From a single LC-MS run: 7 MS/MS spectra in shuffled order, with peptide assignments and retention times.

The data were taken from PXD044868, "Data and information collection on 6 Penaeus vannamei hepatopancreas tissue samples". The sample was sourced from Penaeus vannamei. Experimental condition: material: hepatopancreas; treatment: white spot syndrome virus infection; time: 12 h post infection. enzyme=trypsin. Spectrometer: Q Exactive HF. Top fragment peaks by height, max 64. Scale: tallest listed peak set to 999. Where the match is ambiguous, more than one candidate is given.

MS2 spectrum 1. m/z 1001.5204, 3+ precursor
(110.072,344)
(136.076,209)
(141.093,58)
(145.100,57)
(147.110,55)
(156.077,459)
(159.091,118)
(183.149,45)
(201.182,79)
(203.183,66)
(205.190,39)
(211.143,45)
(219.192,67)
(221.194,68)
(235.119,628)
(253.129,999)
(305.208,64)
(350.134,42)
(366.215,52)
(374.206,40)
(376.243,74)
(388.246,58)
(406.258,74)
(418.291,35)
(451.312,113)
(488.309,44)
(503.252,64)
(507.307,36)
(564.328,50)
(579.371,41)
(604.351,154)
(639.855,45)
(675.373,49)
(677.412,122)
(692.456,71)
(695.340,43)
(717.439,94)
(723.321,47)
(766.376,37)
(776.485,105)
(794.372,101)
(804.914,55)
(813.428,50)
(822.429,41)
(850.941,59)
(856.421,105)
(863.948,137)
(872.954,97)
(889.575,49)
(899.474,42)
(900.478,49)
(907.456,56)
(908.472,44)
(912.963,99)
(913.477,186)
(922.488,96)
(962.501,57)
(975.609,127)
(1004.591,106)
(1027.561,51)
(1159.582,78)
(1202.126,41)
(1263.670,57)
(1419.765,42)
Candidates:
1. [+304.2054]-TTGIVLDSGDGVSHTVPIYEGYALPH, probability 99%
Marked peaks: 156.08: y1, 253.13: y2, 366.22: y3, 1159.58: y10, 406.26: b1, 507.31: b2, 564.33: b3, 677.41: b4, 776.49: b5, 889.58: b6, 1004.59: b7, 1263.67: b10, 1419.77: b12, 822.43: b14++, 872.95: b15++, 922.49: b16++, 1027.56: b18++, 1202.13: b21++, 235.12: y2-H2O, 813.43: b14-H2O++, 863.95: b15-H2O++, 913.48: b16-H2O++, 183.15: PI-CO internal, 211.14: PI internal, 350.13: YEG internal, 374.21: PIY internal, 503.25: PIYE internal, 110.07: immonium H, 136.08: immonium Y
Retention time: 48.4 min

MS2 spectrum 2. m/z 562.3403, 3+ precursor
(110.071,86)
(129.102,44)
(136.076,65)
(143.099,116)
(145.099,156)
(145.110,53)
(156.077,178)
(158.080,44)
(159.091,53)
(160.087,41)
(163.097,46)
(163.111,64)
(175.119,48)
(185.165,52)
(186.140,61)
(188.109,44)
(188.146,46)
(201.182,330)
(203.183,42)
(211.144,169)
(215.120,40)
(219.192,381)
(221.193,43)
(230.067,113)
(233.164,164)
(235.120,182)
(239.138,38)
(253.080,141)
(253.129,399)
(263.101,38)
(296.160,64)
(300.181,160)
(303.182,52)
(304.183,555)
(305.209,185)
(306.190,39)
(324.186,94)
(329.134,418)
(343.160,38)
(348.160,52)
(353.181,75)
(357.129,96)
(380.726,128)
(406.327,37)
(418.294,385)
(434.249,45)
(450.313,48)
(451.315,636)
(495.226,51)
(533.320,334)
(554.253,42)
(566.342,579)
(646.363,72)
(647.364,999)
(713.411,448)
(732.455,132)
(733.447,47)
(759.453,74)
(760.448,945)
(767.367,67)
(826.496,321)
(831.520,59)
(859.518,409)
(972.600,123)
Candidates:
1. [+304.2054]-LN[+0.9840]NLVLFDK[+304.2054], probability 98%
Marked peaks: 451.32: y1, 566.34: y2, 713.41: y3, 826.50: y4, 418.29: b1, 533.32: b2, 647.36: b3, 760.45: b4, 859.52: b5, 972.60: b6, 732.46: a4, 831.52: a5, 263.10: FD internal, 343.16: N[+0.9840]NL internal, 305.21: whole tag
Retention time: 49.8 min

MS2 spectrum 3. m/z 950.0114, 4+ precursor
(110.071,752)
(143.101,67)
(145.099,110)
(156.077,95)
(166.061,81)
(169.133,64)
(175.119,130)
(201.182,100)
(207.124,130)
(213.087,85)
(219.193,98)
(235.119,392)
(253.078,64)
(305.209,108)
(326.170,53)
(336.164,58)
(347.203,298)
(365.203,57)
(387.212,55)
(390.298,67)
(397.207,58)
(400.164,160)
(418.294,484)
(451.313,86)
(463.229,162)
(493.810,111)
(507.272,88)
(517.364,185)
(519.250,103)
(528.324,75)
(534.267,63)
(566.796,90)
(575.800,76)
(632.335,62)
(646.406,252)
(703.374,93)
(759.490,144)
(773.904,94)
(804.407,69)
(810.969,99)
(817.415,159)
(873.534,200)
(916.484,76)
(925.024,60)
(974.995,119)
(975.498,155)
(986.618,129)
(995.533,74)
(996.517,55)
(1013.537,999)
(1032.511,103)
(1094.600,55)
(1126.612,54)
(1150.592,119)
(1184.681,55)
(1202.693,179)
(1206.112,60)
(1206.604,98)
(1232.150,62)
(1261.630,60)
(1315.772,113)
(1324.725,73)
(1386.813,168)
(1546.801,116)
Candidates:
1. [+304.2054]-IVEINLSELAPHIN[+0.9840]GPFTPDLAHPVNAIGDTAR, probability 98%
Marked peaks: 175.12: y1, 347.20: y3, 519.25: y5, 632.34: y6, 703.37: y7, 817.42: y8, 916.48: y9, 1013.54: y10, 507.27: y10++, 1150.59: y11, 575.80: y11++, 1546.80: y15, 773.90: y15++, 975.00: y19++, 1032.51: y20++, 1206.11: y23++, 804.41: y23+++, 975.50: y28+++, 418.29: b1, 517.36: b2, 646.41: b3, 759.49: b4, 873.53: b5, 986.62: b6, 1202.69: b8, 1315.77: b9, 1386.81: b10, 810.97: b12++, 925.02: b14++, 1232.15: b20++, 995.53: y10-H2O, 996.52: y10-NH3, 566.80: y11-H2O++, 1184.68: b8-H2O, 390.30: a1, 207.12: PH-CO internal, 213.09: PD internal, 235.12: PH internal, 326.17: PDL internal, 397.21: PDLA internal, 463.23: PHIN[+0.9840] internal, 534.27: PDLAH internal, 110.07: immonium H, 1206.60: y23++ 13C
Retention time: 54.9 min

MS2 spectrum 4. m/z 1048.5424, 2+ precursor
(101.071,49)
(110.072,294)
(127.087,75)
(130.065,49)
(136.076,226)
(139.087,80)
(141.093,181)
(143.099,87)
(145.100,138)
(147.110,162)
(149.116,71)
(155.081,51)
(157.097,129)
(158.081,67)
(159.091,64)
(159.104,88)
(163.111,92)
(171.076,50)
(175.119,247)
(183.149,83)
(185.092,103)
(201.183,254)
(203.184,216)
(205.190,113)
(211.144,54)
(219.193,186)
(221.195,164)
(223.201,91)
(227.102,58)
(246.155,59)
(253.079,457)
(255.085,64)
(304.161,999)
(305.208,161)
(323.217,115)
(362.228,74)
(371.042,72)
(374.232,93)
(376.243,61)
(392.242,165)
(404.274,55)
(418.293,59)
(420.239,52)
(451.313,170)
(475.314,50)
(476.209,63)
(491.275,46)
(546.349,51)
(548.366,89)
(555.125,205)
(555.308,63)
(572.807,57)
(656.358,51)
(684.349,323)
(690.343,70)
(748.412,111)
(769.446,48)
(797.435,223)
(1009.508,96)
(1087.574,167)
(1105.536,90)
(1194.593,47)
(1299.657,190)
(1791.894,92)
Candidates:
1. [+304.2054]-SYQ[+0.9840]LPDGQVITIGN[+0.9840]ER, probability 99%
Marked peaks: 175.12: y1, 304.16: y2, 476.21: y4, 690.34: y6, 1087.57: y10, 1299.66: y12, 392.24: b1, 555.31: b2, 684.35: b3, 797.44: b4, 1009.51: b6, 1194.59: b8, 656.36: a3, 101.07: immonium Q, 136.08: immonium Y
Retention time: 49.4 min

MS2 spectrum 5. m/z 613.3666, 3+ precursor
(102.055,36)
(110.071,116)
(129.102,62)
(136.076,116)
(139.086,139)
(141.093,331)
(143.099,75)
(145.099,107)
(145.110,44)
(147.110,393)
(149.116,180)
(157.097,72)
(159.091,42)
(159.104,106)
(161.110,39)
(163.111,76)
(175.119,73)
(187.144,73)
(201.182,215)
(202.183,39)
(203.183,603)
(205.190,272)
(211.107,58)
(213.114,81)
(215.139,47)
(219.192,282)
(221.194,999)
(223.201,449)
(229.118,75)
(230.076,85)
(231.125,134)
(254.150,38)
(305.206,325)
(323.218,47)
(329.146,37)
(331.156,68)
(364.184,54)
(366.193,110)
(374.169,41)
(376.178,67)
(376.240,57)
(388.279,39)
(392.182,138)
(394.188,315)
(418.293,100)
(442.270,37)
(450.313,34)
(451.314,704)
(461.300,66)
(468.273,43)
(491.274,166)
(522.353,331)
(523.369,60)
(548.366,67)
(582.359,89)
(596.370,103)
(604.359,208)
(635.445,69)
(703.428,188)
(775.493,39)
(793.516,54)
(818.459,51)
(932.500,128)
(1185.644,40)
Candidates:
1. [+304.2054]-ADLVN[+0.9840]NLGTIAK[+304.2054], probability 90%
2. [+304.2054]-ADLVNN[+0.9840]LGTIAK[+304.2054], probability 10%
Marked peaks (first sequence): 451.31: y1, 522.35: y2, 635.45: y3, 793.52: y5, 491.27: b2, 604.36: b3, 703.43: b4, 818.46: b5, 932.50: b6, 775.49: y5-H2O, 1185.64: b9-H2O, 329.15: VN[+0.9840]N internal
Retention time: 40.3 min

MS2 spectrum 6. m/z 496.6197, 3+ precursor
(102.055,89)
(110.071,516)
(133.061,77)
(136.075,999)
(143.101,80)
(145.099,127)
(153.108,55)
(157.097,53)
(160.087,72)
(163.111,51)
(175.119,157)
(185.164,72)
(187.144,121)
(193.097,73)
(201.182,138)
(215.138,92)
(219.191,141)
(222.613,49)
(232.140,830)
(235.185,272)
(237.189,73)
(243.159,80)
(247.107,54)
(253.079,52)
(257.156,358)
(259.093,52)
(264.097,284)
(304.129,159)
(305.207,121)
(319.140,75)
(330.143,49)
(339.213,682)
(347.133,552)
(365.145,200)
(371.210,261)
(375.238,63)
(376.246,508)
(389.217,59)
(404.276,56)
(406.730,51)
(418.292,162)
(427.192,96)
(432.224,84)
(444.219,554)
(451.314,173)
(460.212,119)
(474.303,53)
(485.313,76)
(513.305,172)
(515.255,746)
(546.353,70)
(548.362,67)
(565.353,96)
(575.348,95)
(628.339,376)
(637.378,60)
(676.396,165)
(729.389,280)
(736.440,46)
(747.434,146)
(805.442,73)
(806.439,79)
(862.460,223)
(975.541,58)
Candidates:
1. [+304.2054]-AHLDATTVLSR, probability 99%
Marked peaks: 175.12: y1, 375.24: y3, 474.30: y4, 575.35: y5, 676.40: y6, 747.43: y7, 862.46: y8, 975.54: y9, 376.25: b1, 513.31: b2, 257.16: b2++, 371.21: b4++, 406.73: b5++, 485.31: a2, 110.07: immonium H
Retention time: 31.4 min

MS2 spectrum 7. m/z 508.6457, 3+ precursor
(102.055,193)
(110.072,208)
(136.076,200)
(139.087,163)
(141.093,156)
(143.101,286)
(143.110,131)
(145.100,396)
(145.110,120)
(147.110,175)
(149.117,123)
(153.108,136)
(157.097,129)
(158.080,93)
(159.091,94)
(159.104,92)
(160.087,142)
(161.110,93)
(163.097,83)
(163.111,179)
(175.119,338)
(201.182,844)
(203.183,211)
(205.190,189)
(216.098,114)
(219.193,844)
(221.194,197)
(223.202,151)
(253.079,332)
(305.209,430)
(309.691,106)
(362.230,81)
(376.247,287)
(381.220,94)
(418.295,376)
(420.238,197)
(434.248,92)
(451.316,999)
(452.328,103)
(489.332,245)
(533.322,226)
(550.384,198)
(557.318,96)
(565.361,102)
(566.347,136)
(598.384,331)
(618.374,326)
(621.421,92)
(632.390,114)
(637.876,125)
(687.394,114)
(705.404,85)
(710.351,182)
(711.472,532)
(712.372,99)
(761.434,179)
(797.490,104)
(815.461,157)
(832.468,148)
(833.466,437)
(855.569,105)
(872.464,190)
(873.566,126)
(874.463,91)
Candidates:
1. [+304.2054]-N[+0.9840]IVEAAAVK[+304.2054], probability 99%
Marked peaks: 451.32: y1, 550.38: y2, 621.42: y3, 420.24: b1, 533.32: b2, 632.39: b3, 761.43: b4, 832.47: b5, 102.06: immonium E, 305.21: whole tag
Retention time: 33.7 min